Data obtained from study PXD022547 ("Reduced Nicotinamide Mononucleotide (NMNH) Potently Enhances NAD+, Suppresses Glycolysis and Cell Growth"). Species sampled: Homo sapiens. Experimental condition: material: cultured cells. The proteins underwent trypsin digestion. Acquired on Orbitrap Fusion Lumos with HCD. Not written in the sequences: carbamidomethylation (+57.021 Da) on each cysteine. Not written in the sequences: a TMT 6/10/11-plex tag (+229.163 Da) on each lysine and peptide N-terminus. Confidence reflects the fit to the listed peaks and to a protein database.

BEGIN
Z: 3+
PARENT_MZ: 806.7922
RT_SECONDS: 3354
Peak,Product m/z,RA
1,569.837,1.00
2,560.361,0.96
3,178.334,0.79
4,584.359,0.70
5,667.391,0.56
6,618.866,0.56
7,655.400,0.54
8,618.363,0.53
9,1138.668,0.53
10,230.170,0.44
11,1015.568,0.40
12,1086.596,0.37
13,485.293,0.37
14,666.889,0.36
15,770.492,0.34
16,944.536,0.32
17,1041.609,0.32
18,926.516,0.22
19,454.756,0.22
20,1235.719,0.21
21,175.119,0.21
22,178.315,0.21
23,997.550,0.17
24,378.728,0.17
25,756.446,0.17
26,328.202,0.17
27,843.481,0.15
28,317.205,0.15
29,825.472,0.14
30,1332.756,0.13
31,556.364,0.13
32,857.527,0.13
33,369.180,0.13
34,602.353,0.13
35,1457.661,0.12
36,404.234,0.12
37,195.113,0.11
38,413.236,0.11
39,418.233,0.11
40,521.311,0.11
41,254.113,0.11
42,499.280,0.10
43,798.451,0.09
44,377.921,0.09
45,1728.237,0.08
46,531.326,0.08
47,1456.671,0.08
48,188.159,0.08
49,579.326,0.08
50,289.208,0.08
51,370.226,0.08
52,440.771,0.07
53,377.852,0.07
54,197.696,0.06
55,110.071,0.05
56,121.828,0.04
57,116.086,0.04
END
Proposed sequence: SPAVATSTAAPPPPSSPLPSK (prob. 99%)
Mods: only the fixed ones
Molecular formula: C103[13C]8H182N24[15N]2O33
Calculated monoisotopic mass: 2417.3572 Da
Precursor mass error: -1.0 ppm
Matched intensity: 75%
Bond coverage: 15 of 20
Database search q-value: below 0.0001
Taxon: Homo sapiens
Residues whose order the peaks leave open: P2-A3, P14-S15, P17-L18, P19-K21
Fragment ions:
| m/z | ion |
|---|---|
| 560.361 | y3 |
| 770.492 | y5 |
| 857.527 | y6 |
| 1041.609 | y8 |
| 521.311 | y8²⁺ |
| 1138.668 | y9 |
| 569.837 | y9²⁺ |
| 1235.719 | y10 |
| 618.363 | y10²⁺ |
| 1332.756 | y11 |
| 666.889 | y11²⁺ |
| 317.205 | b1 |
| 485.293 | b3 |
| 584.359 | b4 |
| 655.400 | b5 |
| 756.446 | b6 |
| 843.481 | b7 |
| 944.536 | b8 |
| 1015.568 | b9 |
| 1086.596 | b10 |
| 825.472 | b7-H2O |
| 926.516 | b8-H2O |
| 997.550 | b9-H2O |
| 289.208 | a1 |
| 556.364 | a4 |
| 195.113 | int PP |
| 369.180 | int PPSS |
| 230.170 | tag ion |
| 618.866 | y10²⁺ 13C |
| 667.391 | y11²⁺ 13C |